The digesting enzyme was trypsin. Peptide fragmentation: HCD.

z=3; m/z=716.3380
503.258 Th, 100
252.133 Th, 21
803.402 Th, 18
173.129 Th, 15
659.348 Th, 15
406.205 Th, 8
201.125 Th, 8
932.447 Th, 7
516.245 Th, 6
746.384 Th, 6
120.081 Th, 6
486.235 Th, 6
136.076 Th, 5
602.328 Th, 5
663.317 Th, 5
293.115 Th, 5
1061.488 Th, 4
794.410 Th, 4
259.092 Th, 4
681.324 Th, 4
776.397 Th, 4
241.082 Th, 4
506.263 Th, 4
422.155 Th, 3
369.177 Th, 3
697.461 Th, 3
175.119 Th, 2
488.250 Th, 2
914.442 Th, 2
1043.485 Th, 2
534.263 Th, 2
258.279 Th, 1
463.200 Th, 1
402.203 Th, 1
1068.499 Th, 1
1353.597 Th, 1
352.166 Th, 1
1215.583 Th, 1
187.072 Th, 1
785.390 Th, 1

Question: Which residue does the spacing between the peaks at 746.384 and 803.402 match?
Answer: The distance between the peaks is 57.018, which fits the residue mass of glycine (G), 57.021.

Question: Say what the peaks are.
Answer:
175.12	y1+
406.21	y4+
503.26	y5+
252.13	y5++
602.33	y6+
659.35	y7+
746.38	y8+
803.40	y9+
402.20	y9++
932.45	y10+
1061.49	y11+
1353.60	y13+
201.13	b2+
534.26	b5+
681.32	b6+
794.41	b7+
486.24	y5-NH3+
785.39	y9-H2O+
914.44	y10-H2O+
1043.49	y11-H2O+
369.18	b4-H2O+
516.25	b5-H2O+
663.32	b6-H2O+
776.40	b7-H2O+
1068.50	b9-H2O+
173.13	a2+
506.26	a5+
187.07	internal-EG
241.08	internal-EE-H2O
259.09	internal-EE
293.12	internal-YE
352.17	internal-GFF
422.16	internal-YEE
120.08	Imm-F
136.08	Imm-Y

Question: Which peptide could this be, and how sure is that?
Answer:
* SLEGFFIYEEEGSGVPGSSR, probability 99%

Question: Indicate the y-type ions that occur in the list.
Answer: y1, y4, y5, y6, y7, y8, y9, y10, y11 and y13.

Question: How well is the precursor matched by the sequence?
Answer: Against the calculated m/z of 716.3358, the error is +3.1 ppm.

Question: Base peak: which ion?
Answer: The ion observed at m/z 503.258 is y5+. It represents the last 5 residues (PGSSR), charge 1+.